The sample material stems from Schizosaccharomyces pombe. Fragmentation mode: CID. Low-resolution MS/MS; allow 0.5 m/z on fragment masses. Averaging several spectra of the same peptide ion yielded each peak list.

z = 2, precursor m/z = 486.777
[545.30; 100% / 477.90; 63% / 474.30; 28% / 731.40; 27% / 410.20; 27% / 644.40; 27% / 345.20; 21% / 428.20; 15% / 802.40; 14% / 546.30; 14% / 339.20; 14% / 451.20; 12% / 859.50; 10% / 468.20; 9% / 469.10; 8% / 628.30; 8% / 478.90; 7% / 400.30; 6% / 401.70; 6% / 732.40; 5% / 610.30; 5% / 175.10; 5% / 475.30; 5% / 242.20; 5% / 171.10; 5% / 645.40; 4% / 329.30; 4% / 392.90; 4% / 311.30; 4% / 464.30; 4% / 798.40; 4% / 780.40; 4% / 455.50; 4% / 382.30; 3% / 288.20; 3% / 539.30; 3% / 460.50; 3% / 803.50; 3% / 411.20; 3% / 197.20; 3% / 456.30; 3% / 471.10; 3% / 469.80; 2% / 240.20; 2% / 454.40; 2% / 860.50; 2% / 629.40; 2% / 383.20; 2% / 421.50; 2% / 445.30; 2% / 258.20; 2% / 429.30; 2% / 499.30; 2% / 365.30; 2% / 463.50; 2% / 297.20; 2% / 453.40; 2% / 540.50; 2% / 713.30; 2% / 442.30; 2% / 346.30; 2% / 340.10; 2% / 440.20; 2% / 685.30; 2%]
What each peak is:
ion	m/z
y1	175.10
y2	288.20
y3	345.20
y4	474.30
y5	545.30
y6	644.40
y7	731.40
y8	802.40
y8++	401.70
y9	859.50
b2	171.10
b3	242.20
b4	329.30
b5	428.20
b6	499.30
b7	628.30
b8	685.30
b9	798.40
b5-H2O	410.20
b7-H2O	610.30
b9-H2O	780.40
precursor-H2O++	477.90
b5-H2O M+1	411.20
b5 M+1	429.30
y4 M+1	475.30
y5 M+1	546.30
b7 M+1	629.40
y6 M+1	645.40
y7 M+1	732.40
y8 M+1	803.50
y9 M+1	860.50
ID: LGASVAEGLR
Confidence: 99%
Elemental formula: C41H73N13O14; Calculated monoisotopic mass: 971.5400 Da; Share of listed intensity explained: 77%; Bonds covered: 9 of 9; Source protein: Triosephosphate isomerase (tpi1, P07669); Stretches of unproven order: none